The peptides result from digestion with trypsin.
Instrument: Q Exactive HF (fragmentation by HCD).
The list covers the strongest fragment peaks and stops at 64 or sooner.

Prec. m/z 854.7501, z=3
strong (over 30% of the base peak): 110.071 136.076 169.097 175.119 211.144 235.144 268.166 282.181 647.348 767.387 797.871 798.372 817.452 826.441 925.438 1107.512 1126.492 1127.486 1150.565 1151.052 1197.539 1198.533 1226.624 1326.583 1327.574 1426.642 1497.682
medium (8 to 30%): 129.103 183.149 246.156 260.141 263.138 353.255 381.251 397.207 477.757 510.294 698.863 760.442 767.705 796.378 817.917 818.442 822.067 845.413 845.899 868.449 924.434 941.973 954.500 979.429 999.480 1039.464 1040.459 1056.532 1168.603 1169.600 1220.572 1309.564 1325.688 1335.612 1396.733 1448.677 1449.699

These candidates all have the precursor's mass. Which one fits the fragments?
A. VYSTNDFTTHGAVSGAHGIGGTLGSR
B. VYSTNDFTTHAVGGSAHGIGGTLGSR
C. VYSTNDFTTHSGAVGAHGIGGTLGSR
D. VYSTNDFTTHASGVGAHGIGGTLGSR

The answer is B, VYSTNDFTTHAVGGSAHGIGGTLGSR. The number of matched b and y ions is 18 for A, 20 for B, 17 for C and 18 for D.

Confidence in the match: 99%
Fragment annotation: 110.071 imm. H; 136.076 imm. Y; 175.119 y1; 235.144 a2; 263.138 b2; 477.757 y10++; 647.348 y7; 698.863 y16++; 760.442 y8; 767.387 y17++; 817.452 y9; 817.917 y18++; 868.449 y19++; 941.973 y20++; 954.500 y10; 999.480 y21++; 1056.532 y22++; 1150.565 y24++; 1151.052 b24++; 1169.600 y13; 1226.624 y14; 1325.688 y15; 1396.733 y16